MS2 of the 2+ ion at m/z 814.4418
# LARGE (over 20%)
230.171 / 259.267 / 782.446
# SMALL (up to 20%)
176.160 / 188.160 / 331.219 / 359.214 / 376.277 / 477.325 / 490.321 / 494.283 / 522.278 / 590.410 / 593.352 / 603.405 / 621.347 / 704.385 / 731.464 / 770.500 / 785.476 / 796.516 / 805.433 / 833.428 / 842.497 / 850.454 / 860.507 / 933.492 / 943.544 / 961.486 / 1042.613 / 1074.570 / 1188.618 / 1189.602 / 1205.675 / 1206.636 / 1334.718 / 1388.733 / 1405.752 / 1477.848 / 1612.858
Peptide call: [+229.1629]-EYVM[+15.9949]EQLNK[+229.1629]
Reliability: very strong
PTMs: a TMT 6/10/11-plex tag on the N-terminus, oxidation on M4 and a TMT 6/10/11-plex tag on K9; Error: -0.1 ppm; Explained intensity: 57%; Bond coverage: 8 of 8; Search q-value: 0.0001; Observed mass: 1626.869 Da; Order taken from the database: none
Peaks accounted for: cleaved tag (230.171), a1 (331.219), b1 (359.214), y1 (376.277), y2 (490.321), a2 (494.283), b2 (522.278), a3 (593.352), y3 (603.405), b3 (621.347), b4-CH4SO (704.385), y4 (731.464), prec-CH4SO^2+ (782.446), prec-H2O^2+ (805.433), b5-CH4SO (833.428), y5-H2O (842.497), y5 (860.507), y6-CH4SO (943.544), b6-CH4SO (961.486), y7-CH4SO (1042.613), b7-CH4SO (1074.570), b8-CH4SO (1188.618), y8-CH4SO (1205.675)

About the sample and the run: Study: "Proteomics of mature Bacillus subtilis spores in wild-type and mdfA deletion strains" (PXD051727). Taxon: Bacillus subtilis PY79. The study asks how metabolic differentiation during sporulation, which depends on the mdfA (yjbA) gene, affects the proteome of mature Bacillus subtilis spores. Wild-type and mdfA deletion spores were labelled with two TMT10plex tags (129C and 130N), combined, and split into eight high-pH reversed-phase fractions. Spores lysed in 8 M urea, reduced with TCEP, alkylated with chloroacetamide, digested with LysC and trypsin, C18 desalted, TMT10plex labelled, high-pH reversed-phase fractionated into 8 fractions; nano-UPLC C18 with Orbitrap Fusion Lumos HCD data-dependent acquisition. Sample conditions: strain: PY79; material: mature spores; extract: high pH reversed-phase peptide fraction; fraction: 3. Digest: trypsin.